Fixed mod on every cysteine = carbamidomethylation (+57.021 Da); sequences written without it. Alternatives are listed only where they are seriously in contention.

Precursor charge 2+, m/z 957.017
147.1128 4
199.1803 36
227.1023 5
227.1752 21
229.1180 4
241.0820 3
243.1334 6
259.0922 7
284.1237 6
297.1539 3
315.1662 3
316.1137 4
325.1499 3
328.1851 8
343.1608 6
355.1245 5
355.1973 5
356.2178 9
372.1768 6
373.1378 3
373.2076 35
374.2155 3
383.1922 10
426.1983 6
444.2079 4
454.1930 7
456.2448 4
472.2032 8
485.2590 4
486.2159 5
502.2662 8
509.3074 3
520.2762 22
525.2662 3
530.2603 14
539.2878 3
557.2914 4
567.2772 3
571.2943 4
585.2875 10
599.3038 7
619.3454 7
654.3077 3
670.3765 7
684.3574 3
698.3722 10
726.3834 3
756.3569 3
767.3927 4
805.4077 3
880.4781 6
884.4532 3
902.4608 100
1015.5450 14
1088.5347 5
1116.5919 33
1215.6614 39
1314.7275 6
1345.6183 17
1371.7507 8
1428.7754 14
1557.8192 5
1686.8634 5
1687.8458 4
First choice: IIEEGGVVTIPGEVFPEK
Conf.: 0.99
Next best: none
Calculated monoisotopic mass: 1912.0193 Da
Share of listed intensity explained: 78%
Cleavages seen: 14 of 17
Measured neutral mass: 1912.019 Da
Fragment ions: 902.4608 y8, 1215.6614 y11, 199.1803 a2, 373.2076 y3, 1116.5919 y10, 520.2762 y4, 227.1752 b2, 530.2603 internal PGEVF, 1015.5450 y9, 1428.7754 y14, 383.1922 internal PGEV, 698.3722 b7, 356.2178 b3, 502.2662 y4-H2O, 1371.7507 y13, 599.3038 b6, 259.0922 internal EE, 619.3454 y5, 670.3765 a7, 1314.7275 y12, 243.1334 internal IE, 284.1237 internal PGE, 880.4781 b9-H2O, 343.1608 internal EGGV, 372.1768 internal IEE, 227.1023 internal PE, 1557.8192 y15, 1686.8634 y16, 355.1973 y3-H2O, 485.2590 b4, 316.1137 internal EEG, 147.1128 y1, 229.1180 internal EV, 241.0820 internal EE-H2O, 373.1378 internal EEGG, 805.4077 y7, 884.4532 y8-H2O

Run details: Peptides were produced with trypsin as the protease. Mass spectrometer Orbitrap Exploris 480, fragmentation HCD.